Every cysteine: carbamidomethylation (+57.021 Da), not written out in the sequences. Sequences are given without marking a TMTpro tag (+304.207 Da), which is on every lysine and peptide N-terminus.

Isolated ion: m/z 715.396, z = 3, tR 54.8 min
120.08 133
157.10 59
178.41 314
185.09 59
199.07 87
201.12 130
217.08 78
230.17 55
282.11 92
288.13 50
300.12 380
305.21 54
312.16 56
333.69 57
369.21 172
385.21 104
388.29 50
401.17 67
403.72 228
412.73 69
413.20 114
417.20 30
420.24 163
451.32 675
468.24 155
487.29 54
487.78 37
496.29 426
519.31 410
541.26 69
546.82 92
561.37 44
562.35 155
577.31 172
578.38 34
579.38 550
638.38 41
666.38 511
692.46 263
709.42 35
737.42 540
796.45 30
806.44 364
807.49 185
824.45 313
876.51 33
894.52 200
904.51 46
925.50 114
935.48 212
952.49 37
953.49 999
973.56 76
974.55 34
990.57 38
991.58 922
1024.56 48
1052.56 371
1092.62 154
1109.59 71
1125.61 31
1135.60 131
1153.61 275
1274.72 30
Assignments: 120.08 = Imm-F, 157.10 = int PS-CO, 185.09 = int PS, 199.07 = int SE-H2O, 201.12 = int VT, 217.08 = int SE, 282.11 = int PSD-H2O, 300.12 = int PSD, 305.21 = tag ion, 385.21 = int VTPS, 401.17 = int TPSD, 413.20 = int PSDL, 417.20 = int SEVT, 420.24 = b1, 451.32 = y1, 487.29 = y6-H2O²⁺, 487.78 = y6-NH3²⁺, 496.29 = y6²⁺, 519.31 = b2, 541.26 = int PSDLQ, 546.82 = y7²⁺, 561.37 = y2-H2O, 562.35 = y2-NH3, 579.38 = y2, 638.38 = a3, 666.38 = b3, 692.46 = y3, 709.42 = a4, 737.42 = b4, 796.45 = a5, 806.44 = b5-H2O, 807.49 = y4, 824.45 = b5, 876.51 = y5-H2O, 894.52 = y5, 925.50 = a6, 935.48 = b6-H2O, 953.49 = b6, 973.56 = y6-H2O, 974.55 = y6-NH3, 991.58 = y6, 1024.56 = a7, 1052.56 = b7, 1092.62 = y7, 1125.61 = a8, 1135.60 = b8-H2O, 1153.61 = b8
Best match: DVFASEVTPSDLQK, 0.99
Modifications: only the fixed ones
Intensity explained: 86%
Cleavages seen: 13 of 13
Protein match: Protein ELYS (AHCTF1, Q8WYP5)
Position in protein: 1362-1375
Organism: Homo sapiens
Stretches of unproven order: none

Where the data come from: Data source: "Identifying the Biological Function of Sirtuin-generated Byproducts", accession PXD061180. Origin (species): Homo sapiens. Sample conditions: strain: HCT116; material: cell lysate; extract: soluble fraction after 48-58 °C heat gradient; multiplexed treatments: water control, O-acetyl-ADP-ribose, ADP-ribose, nicotinamide, NAD, AMP (1 mM each). Proteolysis: trypsin. Instrument: Orbitrap Fusion Lumos (fragmentation by HCD).